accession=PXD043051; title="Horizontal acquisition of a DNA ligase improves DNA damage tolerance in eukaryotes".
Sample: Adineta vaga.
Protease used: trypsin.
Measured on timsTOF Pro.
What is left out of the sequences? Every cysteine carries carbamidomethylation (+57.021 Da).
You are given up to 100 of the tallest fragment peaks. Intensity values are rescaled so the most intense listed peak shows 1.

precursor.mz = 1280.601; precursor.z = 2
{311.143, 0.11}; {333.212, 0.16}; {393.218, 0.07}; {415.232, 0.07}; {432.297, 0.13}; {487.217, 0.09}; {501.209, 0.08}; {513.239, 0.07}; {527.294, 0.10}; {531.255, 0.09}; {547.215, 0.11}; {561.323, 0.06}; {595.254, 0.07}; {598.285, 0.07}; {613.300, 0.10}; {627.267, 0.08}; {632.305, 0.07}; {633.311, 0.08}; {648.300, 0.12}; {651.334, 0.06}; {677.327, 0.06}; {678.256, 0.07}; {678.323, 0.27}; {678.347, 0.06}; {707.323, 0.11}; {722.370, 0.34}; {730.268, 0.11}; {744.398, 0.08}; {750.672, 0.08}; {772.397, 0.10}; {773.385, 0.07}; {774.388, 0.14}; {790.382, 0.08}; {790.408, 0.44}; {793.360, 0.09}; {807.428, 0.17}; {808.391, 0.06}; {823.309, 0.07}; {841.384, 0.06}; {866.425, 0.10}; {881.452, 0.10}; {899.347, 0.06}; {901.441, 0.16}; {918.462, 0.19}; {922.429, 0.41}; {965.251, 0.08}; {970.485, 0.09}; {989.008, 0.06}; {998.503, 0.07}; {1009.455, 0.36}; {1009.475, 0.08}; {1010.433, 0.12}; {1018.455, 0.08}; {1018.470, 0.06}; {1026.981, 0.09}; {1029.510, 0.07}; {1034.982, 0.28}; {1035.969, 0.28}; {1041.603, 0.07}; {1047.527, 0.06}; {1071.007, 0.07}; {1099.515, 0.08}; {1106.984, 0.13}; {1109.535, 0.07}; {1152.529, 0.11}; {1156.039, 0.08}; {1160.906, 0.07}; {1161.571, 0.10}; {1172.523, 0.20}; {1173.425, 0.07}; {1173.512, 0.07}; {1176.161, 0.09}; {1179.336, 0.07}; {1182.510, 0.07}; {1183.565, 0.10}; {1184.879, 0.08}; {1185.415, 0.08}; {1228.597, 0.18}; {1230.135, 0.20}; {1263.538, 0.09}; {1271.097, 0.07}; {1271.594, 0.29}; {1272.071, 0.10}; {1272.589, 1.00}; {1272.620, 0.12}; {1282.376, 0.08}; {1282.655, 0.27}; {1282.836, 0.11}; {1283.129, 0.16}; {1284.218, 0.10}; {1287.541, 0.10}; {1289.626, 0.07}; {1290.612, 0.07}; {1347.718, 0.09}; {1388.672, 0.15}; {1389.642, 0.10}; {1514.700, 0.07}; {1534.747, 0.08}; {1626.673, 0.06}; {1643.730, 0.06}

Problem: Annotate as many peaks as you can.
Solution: y3 (333.212); y5 (561.323); y7 (808.391); y9 (922.429); y10 (1009.455); y11 (1172.523); y12 (1271.594); y14 (1514.700); y19++ (1034.982); b7 (677.327); b8 (790.408); b9 (918.462); b12 (1289.626); b13 (1388.672); y7-H2O (790.382); b6-H2O (531.255); b8-H2O (772.397); b8-NH3 (773.385); b9-NH3 (901.441); b10-NH3 (1029.510); b12-NH3 (1272.589); p-NH3++ (1272.071)

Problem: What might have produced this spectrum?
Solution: LGSYAGQLQQNEVYSGGSCEVVSK (99%)

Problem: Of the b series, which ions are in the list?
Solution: b7, b8, b9, b12 and b13.